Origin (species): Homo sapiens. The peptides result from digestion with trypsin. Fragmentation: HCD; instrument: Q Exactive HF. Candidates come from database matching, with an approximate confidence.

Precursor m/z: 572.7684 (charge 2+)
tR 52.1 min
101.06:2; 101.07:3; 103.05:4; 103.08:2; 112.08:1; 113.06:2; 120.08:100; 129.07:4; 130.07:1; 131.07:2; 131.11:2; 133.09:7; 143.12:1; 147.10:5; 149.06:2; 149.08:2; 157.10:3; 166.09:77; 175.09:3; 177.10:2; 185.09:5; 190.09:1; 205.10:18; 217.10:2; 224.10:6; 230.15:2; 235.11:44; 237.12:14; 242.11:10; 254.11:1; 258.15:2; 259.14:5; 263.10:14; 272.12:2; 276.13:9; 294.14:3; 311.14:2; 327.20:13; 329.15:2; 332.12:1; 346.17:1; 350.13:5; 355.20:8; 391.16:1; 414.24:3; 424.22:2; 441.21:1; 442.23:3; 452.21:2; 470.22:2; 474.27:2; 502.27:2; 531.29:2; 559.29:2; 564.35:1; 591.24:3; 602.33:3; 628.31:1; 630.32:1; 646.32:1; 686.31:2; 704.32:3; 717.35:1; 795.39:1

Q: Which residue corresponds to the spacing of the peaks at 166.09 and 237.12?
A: The spacing of 71.03 matches alanine (A), whose residue mass is 71.04.

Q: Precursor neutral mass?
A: Mass (neutral) 1143.522 Da, computed as (m/z − 1.00728) × 2.

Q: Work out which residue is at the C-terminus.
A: It is phenylalanine (F).

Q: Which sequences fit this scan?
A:
#1 DFSPSGIFGAF [99%]

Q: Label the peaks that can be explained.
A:
- y1, 166.09
- y2, 237.12
- y3, 294.14
- y4, 441.21
- b2, 263.10
- b3, 350.13
- b6, 591.24
- b7, 704.32
- y3-18, 276.13
- b3-18, 332.12
- b7-18, 686.31
- a2, 235.11
- GA-28 internal, 101.07
- GA internal, 129.07
- SP-28 internal, 157.10
- FG-28 internal, 177.10
- SP internal, 185.09
- FG internal, 205.10
- PSG-18 internal, 224.10
- PSG internal, 242.11
- SPS-18 internal, 254.11
- SGI internal, 258.15
- SPS internal, 272.12
- SPSG internal, 329.15
- PSGI internal, 355.20
- PSGIF internal, 502.27
- PSGIFG internal, 559.29
- imm(F), 120.08

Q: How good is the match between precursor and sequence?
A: theoretical_mz=572.7691; error=-1.2 ppm.

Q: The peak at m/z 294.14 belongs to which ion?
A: The peak at m/z 294.14 belongs to y3, i.e. the last 3 residues (GAF), charge 1+.